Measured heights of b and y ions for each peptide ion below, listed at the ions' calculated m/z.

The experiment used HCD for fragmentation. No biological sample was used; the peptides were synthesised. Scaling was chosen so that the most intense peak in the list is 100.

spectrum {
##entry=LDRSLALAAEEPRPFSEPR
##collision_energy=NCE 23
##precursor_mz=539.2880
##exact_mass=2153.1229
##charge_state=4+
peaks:
[175.119]=2 "y1"
[229.118]=7 "b2"
[272.172]=12 "y2"
[328.690]=7 "b6 2+"
[385.232]=13 "b7 2+"
[420.751]=22 "b8 2+"
[438.886]=11 "y11 3+"
[456.269]=9 "b9 2+"
[462.565]=15 "y12 3+"
[493.264]=43 "y8 2+"
[500.260]=13 "y13 3+"
[520.790]=11 "b10 2+"
[523.939]=2 "y14 3+"
[557.786]=29 "y9 2+"
[585.336]=7 "b5"
[622.307]=75 "y10 2+"
[642.678]=18 "y17 3+"
[656.373]=48 "b6"
[657.826]=100 "y11 2+"
[681.020]=8 "y18 3+"
[693.344]=87 "y12 2+"
[749.886]=12 "y13 2+"
[769.457]=24 "b7"
[840.494]=13 "b8"
[911.531]=3 "b9"
}

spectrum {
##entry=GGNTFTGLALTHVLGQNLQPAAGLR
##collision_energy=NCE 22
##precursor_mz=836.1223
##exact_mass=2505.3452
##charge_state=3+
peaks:
[175.119]=5 "y1"
[229.093]=2 "b3"
[292.679]=5 "y6 2+"
[330.141]=14 "b4"
[345.224]=6 "y3"
[416.262]=2 "y4"
[470.272]=4 "y9 2+"
[477.209]=12 "b5"
[534.301]=4 "y10 2+"
[562.812]=11 "y11 2+"
[578.257]=7 "b6"
[584.352]=83 "y6"
[585.799]=2 "b12 2+"
[619.354]=2 "y12 2+"
[635.333]=2 "b13 2+"
[668.888]=1 "y13 2+"
[691.875]=15 "b14 2+"
[712.410]=37 "y7"
[720.386]=2 "b15 2+"
[737.418]=5 "y14 2+"
[748.362]=7 "b8"
[784.415]=12 "b16 2+"
[787.942]=11 "y15 2+"
[819.400]=4 "b9"
[825.494]=14 "y8"
[841.436]=19 "b17 2+"
[844.484]=12 "y16 2+"
[880.002]=32 "y17 2+"
[897.979]=37 "b18 2+"
[932.484]=4 "b10"
[936.544]=13 "y18 2+"
[939.537]=14 "y9"
[962.008]=58 "b19 2+"
[965.055]=54 "y19 2+"
[1015.579]=100 "y20 2+"
[1067.596]=2 "y10"
[1081.571]=8 "b22 2+"
[1089.113]=50 "y21 2+"
[1124.617]=23 "y11"
[1139.637]=12 "y22 2+"
[1166.624]=2 "b24 2+"
[1237.701]=5 "y12"
[1269.659]=5 "b13"
[1382.743]=9 "b14"
[1439.764]=4 "b15"
}

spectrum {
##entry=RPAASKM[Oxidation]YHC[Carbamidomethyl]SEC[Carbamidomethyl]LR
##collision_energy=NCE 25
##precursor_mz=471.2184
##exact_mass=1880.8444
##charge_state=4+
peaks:
[175.119]=11 "y1"
[325.198]=12 "b3"
[353.512]=26 "b9 3+"
[396.235]=20 "b4"
[406.855]=33 "b10 3+"
[412.673]=69 "y6 2+"
[435.866]=41 "b11 3+"
[448.234]=46 "y3"
[461.234]=9 "b8 2+"
[478.880]=25 "b12 3+"
[483.267]=32 "b5"
[496.213]=10 "y11 3+"
[529.764]=100 "b9 2+"
[532.224]=7 "b13 3+"
[543.571]=7 "y13 3+"
[562.734]=34 "y8 2+"
[577.276]=47 "y4"
[636.252]=54 "y9 2+"
[664.308]=56 "y5"
[700.299]=15 "y10 2+"
[743.815]=11 "y11 2+"
[824.339]=23 "y6"
}

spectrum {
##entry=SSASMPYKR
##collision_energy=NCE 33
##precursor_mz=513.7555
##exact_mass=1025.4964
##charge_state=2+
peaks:
[175.071]=17 "b2"
[175.119]=17 "y1"
[246.108]=8 "b3"
[282.169]=7 "y4 2+"
[303.214]=3 "y2"
[333.140]=12 "b4"
[347.689]=4 "y5 2+"
[391.205]=6 "y6 2+"
[426.723]=14 "y7 2+"
[466.277]=4 "y3"
[470.239]=10 "y8 2+"
[563.330]=100 "y4"
[694.370]=26 "y5"
[781.403]=50 "y6"
[852.440]=35 "y7"
[939.472]=1 "y8"
}

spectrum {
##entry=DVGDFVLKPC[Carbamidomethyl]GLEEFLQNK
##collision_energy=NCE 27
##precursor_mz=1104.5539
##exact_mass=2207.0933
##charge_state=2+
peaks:
[147.113]=2 "y1"
[215.103]=3 "b2"
[261.156]=14 "y2"
[387.151]=9 "b4"
[389.214]=9 "y3"
[502.298]=8 "y4"
[534.219]=22 "b5"
[633.288]=43 "b6"
[649.367]=7 "y5"
[667.824]=3 "y11 2+"
[731.872]=7 "y12 2+"
[746.372]=30 "b7"
[778.409]=5 "y6"
[780.374]=4 "b14 2+"
[788.414]=7 "y13 2+"
[837.948]=5 "y14 2+"
[874.467]=10 "b8"
[907.452]=2 "y7"
[911.482]=21 "y15 2+"
[968.995]=2 "y16 2+"
[997.506]=11 "y17 2+"
[1047.040]=17 "y18 2+"
[1334.641]=100 "y11"
[1430.698]=4 "b13"
[1462.736]=22 "y12"
[1559.741]=5 "b14"
[1575.820]=12 "y13"
[1674.888]=3 "y14"
[1706.809]=3 "b15"
[1819.894]=5 "b16"
}

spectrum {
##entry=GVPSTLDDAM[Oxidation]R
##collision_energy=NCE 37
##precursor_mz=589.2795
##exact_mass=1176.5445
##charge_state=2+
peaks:
[157.097]=96 "b2"
[175.119]=26 "y1"
[254.150]=4 "b3"
[322.154]=4 "y2"
[368.668]=4 "y6 2+"
[393.191]=42 "y3"
[508.218]=47 "y4"
[511.235]=29 "y9 2+"
[623.245]=85 "y5"
[736.329]=57 "y6"
[837.377]=73 "y7"
[924.409]=100 "y8"
[1003.440]=3 "b10"
[1021.462]=15 "y9"
}

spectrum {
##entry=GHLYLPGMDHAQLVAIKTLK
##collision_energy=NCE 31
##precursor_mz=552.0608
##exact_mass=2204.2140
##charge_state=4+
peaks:
[147.113]=16 "y1"
[195.088]=100 "b2"
[260.197]=8 "y2"
[301.715]=5 "y5 2+"
[308.172]=64 "b3"
[337.234]=12 "y6 2+"
[361.245]=24 "y3"
[362.241]=3 "y10 3+"
[386.768]=2 "y7 2+"
[407.927]=5 "y11 3+"
[446.270]=1 "y12 3+"
[471.235]=47 "b4"
[489.340]=26 "y4"
[541.308]=35 "y15 3+"
[561.263]=8 "b10 2+"
[579.003]=2 "y16 3+"
[584.319]=54 "b5"
[596.782]=9 "b11 2+"
[602.424]=28 "y5"
[611.388]=11 "y11 2+"
[649.349]=1 "b18 3+"
[660.811]=60 "b12 2+"
[668.901]=8 "y12 2+"
[673.461]=77 "y6"
[717.353]=39 "b13 2+"
[734.421]=6 "y13 2+"
[762.932]=29 "y14 2+"
[766.888]=5 "b14 2+"
[772.529]=21 "y7"
[802.406]=10 "b15 2+"
[811.458]=85 "y15 2+"
[868.000]=7 "y16 2+"
[885.613]=7 "y8"
[1013.672]=6 "y9"
[1084.709]=6 "y10"
[1221.768]=2 "y11"
}

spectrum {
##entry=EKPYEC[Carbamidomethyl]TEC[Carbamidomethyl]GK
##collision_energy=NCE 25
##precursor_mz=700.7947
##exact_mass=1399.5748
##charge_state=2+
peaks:
[204.134]=4 "y2"
[258.145]=5 "b2"
[364.165]=7 "y3"
[518.261]=3 "b4"
[572.226]=77 "y9 2+"
[636.273]=11 "y10 2+"
[647.304]=4 "b5"
[754.286]=7 "y6"
[883.328]=7 "y7"
[1046.392]=5 "y8"
[1143.445]=100 "y9"
}

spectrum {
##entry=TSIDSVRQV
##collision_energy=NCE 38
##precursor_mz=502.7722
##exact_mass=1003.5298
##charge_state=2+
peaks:
[118.086]=1 "y1"
[189.087]=22 "b2"
[246.145]=3 "y2"
[302.171]=1 "b3"
[402.246]=10 "y3"
[417.198]=1 "b4"
[501.314]=8 "y4"
[588.346]=63 "y5"
[703.373]=100 "y6"
[759.400]=1 "b7"
[816.457]=37 "y7"
[903.489]=13 "y8"
}

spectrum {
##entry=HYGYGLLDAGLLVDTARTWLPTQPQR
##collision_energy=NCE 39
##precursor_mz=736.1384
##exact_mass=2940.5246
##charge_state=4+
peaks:
[175.119]=100 "y1"
[301.130]=41 "b2"
[315.172]=11 "y5 2+"
[363.698]=16 "y6 2+"
[400.230]=27 "y3"
[524.248]=10 "b10 2+"
[578.236]=21 "b5"
[629.337]=15 "y5"
[677.373]=13 "y11 2+"
[691.320]=61 "b6"
[726.389]=95 "y6"
[727.897]=64 "y12 2+"
[785.410]=52 "y13 2+"
[804.404]=24 "b7"
[830.422]=16 "b16 2+"
[834.944]=72 "y14 2+"
[891.487]=74 "y15 2+"
[919.431]=30 "b8"
[948.029]=15 "y16 2+"
[976.539]=25 "y17 2+"
[1012.058]=17 "y18 2+"
[1047.489]=56 "b10"
[1160.573]=23 "b11"
}

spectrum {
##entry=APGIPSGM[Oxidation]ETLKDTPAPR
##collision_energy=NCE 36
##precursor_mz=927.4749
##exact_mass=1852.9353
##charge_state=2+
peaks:
[169.097]=27 "b2"
[175.119]=10 "y1"
[226.119]=100 "b3"
[272.172]=6 "y2"
[339.203]=19 "b4"
[440.262]=19 "y4"
[541.309]=98 "y5"
[656.336]=15 "y6"
[657.324]=4 "b13 2+"
[666.335]=6 "y12 2+"
[709.851]=5 "y13 2+"
[758.377]=22 "y14 2+"
[784.431]=20 "y7"
[891.956]=3 "y17 2+"
[897.515]=11 "y8"
[998.563]=18 "y9"
[1127.605]=9 "y10"
[1515.747]=19 "y14"
}

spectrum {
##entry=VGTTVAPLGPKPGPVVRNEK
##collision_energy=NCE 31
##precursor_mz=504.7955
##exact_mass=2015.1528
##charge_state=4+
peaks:
[147.113]=10 "y1"
[157.097]=19 "b2"
[258.145]=8 "b3"
[359.193]=5 "b4"
[390.198]=2 "y3"
[407.575]=1 "y11 3+"
[421.248]=3 "y7 2+"
[426.582]=3 "y12 3+"
[464.277]=2 "y13 3+"
[496.628]=100 "y14 3+"
[498.285]=14 "y9 2+"
[520.307]=69 "y15 3+"
[546.299]=2 "y4"
[553.330]=20 "y16 3+"
[581.009]=5 "b18 3+"
[587.012]=10 "y17 3+"
[610.859]=10 "y11 2+"
[620.695]=2 "y18 3+"
[639.370]=29 "y12 2+"
[695.912]=14 "y13 2+"
[744.436]=98 "y6"
[744.438]=98 "y14 2+"
[779.957]=47 "y15 2+"
[829.491]=16 "y16 2+"
[880.015]=6 "y17 2+"
[995.563]=5 "y9"
}

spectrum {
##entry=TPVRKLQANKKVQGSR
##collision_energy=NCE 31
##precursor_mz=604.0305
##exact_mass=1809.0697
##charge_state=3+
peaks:
[175.119]=15 "y1"
[319.172]=17 "y3"
[337.701]=18 "y6 2+"
[401.748]=17 "y7 2+"
[447.231]=40 "y4"
[447.780]=8 "b8 2+"
[458.770]=9 "y8 2+"
[504.801]=19 "b9 2+"
[546.299]=100 "y5"
[568.849]=61 "b10 2+"
[582.372]=8 "b5"
[632.896]=38 "b11 2+"
[674.394]=93 "y6"
[678.907]=10 "y12 2+"
[682.430]=22 "b12 2+"
[746.460]=12 "b13 2+"
[802.489]=22 "y7"
[806.492]=10 "y14 2+"
[894.552]=15 "b8"
[916.532]=11 "y8"
[1008.595]=17 "b9"
}

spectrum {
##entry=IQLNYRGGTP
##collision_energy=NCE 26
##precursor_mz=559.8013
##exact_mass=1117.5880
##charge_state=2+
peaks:
[116.071]=23 "y1"
[217.118]=2 "y2"
[242.150]=51 "b2"
[355.234]=5 "b3"
[469.277]=1 "b4"
[487.262]=2 "y5"
[502.270]=8 "b9 2+"
[503.259]=8 "y9 2+"
[650.326]=7 "y6"
[764.369]=32 "y7"
[877.453]=100 "y8"
[902.484]=4 "b8"
[1003.532]=27 "b9"
[1005.511]=6 "y9"
}